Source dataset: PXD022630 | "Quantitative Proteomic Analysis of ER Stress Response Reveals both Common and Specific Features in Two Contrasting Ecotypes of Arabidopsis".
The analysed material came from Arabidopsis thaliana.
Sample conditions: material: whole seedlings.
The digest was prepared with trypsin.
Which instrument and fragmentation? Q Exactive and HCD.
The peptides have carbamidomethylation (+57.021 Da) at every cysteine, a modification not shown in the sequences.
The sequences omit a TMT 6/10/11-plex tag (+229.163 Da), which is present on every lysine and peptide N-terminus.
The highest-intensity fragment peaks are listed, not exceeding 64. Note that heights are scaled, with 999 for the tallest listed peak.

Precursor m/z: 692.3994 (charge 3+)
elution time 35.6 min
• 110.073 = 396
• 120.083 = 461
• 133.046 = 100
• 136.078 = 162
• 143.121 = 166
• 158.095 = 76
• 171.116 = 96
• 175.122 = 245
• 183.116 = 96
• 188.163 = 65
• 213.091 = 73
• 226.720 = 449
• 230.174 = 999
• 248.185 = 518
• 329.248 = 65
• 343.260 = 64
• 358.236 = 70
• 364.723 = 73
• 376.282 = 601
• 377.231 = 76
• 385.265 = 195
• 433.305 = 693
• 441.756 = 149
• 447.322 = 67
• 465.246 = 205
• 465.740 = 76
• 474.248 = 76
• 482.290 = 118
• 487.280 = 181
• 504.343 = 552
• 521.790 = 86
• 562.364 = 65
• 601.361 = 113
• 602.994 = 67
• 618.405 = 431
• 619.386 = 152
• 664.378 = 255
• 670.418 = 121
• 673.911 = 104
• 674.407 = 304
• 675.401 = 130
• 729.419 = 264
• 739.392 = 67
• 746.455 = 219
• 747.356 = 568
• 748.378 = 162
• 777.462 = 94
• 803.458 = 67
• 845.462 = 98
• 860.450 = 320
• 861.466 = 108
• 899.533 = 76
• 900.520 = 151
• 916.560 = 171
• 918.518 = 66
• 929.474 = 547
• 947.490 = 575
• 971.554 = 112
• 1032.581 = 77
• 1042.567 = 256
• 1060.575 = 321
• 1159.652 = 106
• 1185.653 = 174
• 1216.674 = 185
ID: QEMELSLVGLQNAGK
Confidence: high
Monoisotopic mass: 2074.1498 Da
Backbone bonds with an ion: 12 of 14
Protein: ADP-ribosylation factor-like protein 8c (ARL8C, Q8W4C8)
Organism: Arabidopsis thaliana
Observed mass: 2074.176 Da
Fragment assignments: y1 at 376.282; y2 at 433.305; y3 at 504.343; y5 at 746.455; y7 at 916.560; b1 at 358.236; b2 at 487.280; b4 at 747.356; b5 at 860.450; b6 at 947.490; b7 at 1060.575; b8 at 1159.652; b9 at 1216.674; y4-NH3 at 601.361; y7-NH3 at 899.533; b6-H2O at 929.474; b7-H2O at 1042.567; a7 at 1032.581; internal-GL-CO at 143.121; internal-GL at 171.116; whole tag at 230.174; b5 M+1 at 861.466